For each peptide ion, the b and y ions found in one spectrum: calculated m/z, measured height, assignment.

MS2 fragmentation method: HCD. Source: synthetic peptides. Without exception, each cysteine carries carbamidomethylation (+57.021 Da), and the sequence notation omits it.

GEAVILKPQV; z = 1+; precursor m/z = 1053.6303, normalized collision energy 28
• 258.108:0.163 "b3"
• 343.198:0.189 "y3"
• 357.177:0.580 "b4"
• 470.261:1.000 "b5"
• 471.293:0.306 "y4"
• 583.345:0.547 "b6"
• 584.377:0.127 "y5"
• 697.461:0.053 "y6"
• 711.440:0.102 "b7"
• 808.493:0.024 "b8"
• 936.551:0.041 "b9"

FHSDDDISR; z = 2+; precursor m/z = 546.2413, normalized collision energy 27
• 175.119:0.021 "y1"
• 262.151:0.013 "y2"
• 285.135:0.785 "b2"
• 303.148:0.003 "y5++"
• 372.167:0.056 "b3"
• 375.235:0.090 "y3"
• 472.707:0.685 "y8++"
• 487.194:0.017 "b4"
• 490.262:0.050 "y4"
• 602.221:0.017 "b5"
• 605.289:0.057 "y5"
• 717.247:0.035 "b6"
• 720.316:0.099 "y6"
• 807.348:1.000 "y7"
• 830.332:0.011 "b7"
• 917.364:0.006 "b8"
• 944.407:0.014 "y8"

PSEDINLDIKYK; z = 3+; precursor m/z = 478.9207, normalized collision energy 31
• 147.113:0.106 "y1"
• 185.092:0.141 "b2"
• 276.181:0.195 "y4++"
• 310.176:0.384 "y2"
• 314.135:0.108 "b3"
• 333.695:0.065 "y5++"
• 390.237:0.103 "y6++"
• 429.162:1.000 "b4"
• 438.271:0.290 "y3"
• 447.258:0.052 "y7++"
• 503.800:0.034 "y8++"
• 542.246:0.353 "b5"
• 551.355:0.391 "y4"
• 561.314:0.056 "y9++"
• 625.835:0.050 "y10++"
• 656.289:0.312 "b6"
• 666.382:0.741 "y5"
• 669.351:0.126 "y11++"
• 769.373:0.021 "b7"
• 779.466:0.276 "y6"
• 884.400:0.081 "b8"
• 893.509:0.225 "y7"
• 1006.593:0.037 "y8"
• 1121.620:0.073 "y9"

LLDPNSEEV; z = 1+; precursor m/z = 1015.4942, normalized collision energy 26
• 342.202:0.042 "b3"
• 439.255:0.017 "b4"
• 463.203:0.017 "y4"
• 553.298:0.079 "b5"
• 577.246:0.015 "y5"
• 640.330:0.140 "b6"
• 674.299:1.000 "y6"
• 769.373:0.372 "b7"
• 789.326:0.303 "y7"
• 898.415:0.342 "b8"

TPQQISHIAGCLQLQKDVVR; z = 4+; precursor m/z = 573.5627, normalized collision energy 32
• 175.119:0.210 "y1"
• 199.108:0.213 "b2"
• 274.187:0.055 "y2"
• 308.692:0.038 "y5++"
• 373.256:0.153 "y3"
• 396.704:0.327 "b7++"
• 429.264:0.087 "y7++"
• 439.243:0.084 "y11+++"
• 453.246:0.076 "b8++"
• 455.225:0.144 "b4"
• 493.293:0.045 "y8++"
• 546.303:0.155 "y14+++"
• 549.835:0.078 "y9++"
• 575.314:0.120 "y15+++"
• 597.290:0.135 "b11++"
• 613.009:0.113 "y16+++"
• 616.378:0.212 "y5"
• 629.850:0.089 "y10++"
• 640.332:0.059 "b17+++"
• 653.832:0.068 "b12++"
• 655.341:0.085 "b6"
• 655.695:0.151 "y17+++"
• 658.361:0.450 "y11++"
• 693.880:1.000 "y12++"
• 698.381:0.212 "y18+++"
• 730.732:0.240 "y19+++"
• 744.436:0.201 "y6"
• 750.422:0.291 "y13++"
• 774.404:0.100 "b14++"
• 792.400:0.115 "b7"
• 818.951:0.053 "y14++"
• 857.520:0.171 "y7"
• 862.467:0.079 "y15++"
• 985.579:0.060 "y8"

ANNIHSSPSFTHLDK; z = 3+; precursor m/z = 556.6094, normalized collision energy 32
• 147.113:1.000 "y1"
• 186.087:0.976 "b2"
• 262.140:0.375 "y2"
• 300.130:0.403 "b3"
• 307.169:0.135 "y5++"
• 375.224:0.361 "y3"
• 380.703:0.162 "y6++"
• 413.214:0.118 "b4"
• 472.745:0.777 "y8++"
• 512.283:0.529 "y4"
• 550.273:0.245 "b5"
• 559.777:0.133 "y10++"
• 613.330:0.693 "y5"
• 628.307:0.736 "y11++"
• 637.305:0.181 "b6"
• 684.849:0.091 "y12++"
• 703.844:0.141 "b13++"
• 724.337:0.618 "b7"
• 741.870:0.256 "y13++"
• 760.399:0.567 "y6"
• 798.892:0.427 "y14++"
• 847.431:0.555 "y7"
• 908.422:0.152 "b9"
• 944.484:0.686 "y8"
• 1031.516:0.199 "y9"
• 1118.548:0.326 "y10"

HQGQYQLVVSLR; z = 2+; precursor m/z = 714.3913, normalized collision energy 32
• 175.119:0.107 "y1"
• 266.125:0.434 "b2"
• 288.203:0.028 "y2"
• 323.146:0.030 "b3"
• 371.667:0.010 "b6++"
• 375.235:0.108 "y3"
• 428.209:0.011 "b7++"
• 451.205:0.060 "b4"
• 474.303:0.128 "y4"
• 573.372:0.124 "y5"
• 614.268:0.030 "b5"
• 645.862:0.032 "y11++"
• 686.456:0.135 "y6"
• 742.327:0.037 "b6"
• 814.515:0.148 "y7"
• 855.411:0.043 "b7"
• 954.479:0.051 "b8"
• 977.578:0.185 "y8"
• 1053.548:0.030 "b9"
• 1105.636:0.109 "y9"
• 1140.580:0.005 "b10"
• 1162.658:1.000 "y10"
• 1290.716:0.346 "y11"